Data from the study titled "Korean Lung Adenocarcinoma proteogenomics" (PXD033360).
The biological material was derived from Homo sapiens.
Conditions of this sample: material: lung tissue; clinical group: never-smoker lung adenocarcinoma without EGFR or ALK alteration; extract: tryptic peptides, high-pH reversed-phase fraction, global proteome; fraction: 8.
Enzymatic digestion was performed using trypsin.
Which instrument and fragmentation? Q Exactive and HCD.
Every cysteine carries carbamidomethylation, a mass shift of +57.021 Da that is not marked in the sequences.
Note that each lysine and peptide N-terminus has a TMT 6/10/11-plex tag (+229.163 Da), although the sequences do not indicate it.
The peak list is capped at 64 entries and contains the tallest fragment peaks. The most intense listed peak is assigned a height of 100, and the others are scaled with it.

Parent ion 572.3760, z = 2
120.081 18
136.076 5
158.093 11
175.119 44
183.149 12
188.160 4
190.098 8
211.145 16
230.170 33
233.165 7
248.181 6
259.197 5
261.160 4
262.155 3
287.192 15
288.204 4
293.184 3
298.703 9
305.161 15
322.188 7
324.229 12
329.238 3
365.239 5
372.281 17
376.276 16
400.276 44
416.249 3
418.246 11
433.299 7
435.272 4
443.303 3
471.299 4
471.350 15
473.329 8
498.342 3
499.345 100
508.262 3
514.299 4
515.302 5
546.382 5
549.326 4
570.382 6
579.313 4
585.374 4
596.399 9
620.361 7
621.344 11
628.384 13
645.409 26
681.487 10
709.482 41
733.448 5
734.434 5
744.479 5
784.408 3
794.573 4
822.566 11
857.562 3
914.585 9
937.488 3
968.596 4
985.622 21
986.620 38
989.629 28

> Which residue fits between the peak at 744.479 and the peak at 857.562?
Delta = 113.083; match: leucine or isoleucine (L/I) (residue mass 113.084).

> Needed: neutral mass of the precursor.
1142.737 Da; that is (m/z − 1.00728) times 2.

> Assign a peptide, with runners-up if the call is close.
  GLVPILFR (confidence 99%)

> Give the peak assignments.
y1+	175.119
y2+	322.188
y3+	435.272
y5+	645.409
y6+	744.479
y7+	857.562
b1+	287.192
b2+	400.276
b3+	499.345
b4+	596.399
b5+	709.482
b6+	822.566
y1-NH3+	158.093
y2-NH3+	305.161
y3-NH3+	418.246
y5-NH3+	628.384
a1+	259.197
a2+	372.281
a3+	471.350
a5+	681.487
a6+	794.573
internal PI-CO	183.149
internal PI	211.145
internal LF-CO	233.165
internal LF	261.160
internal PIL	324.229
internal PILF	471.299
immonium F	120.081
tag ion	230.170

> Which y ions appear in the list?
y1, y2, y3, y5, y6 and y7.

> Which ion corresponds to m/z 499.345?
Peak at m/z 499.345, assigned b3+: the first 3 residues (GLV), charge 1+.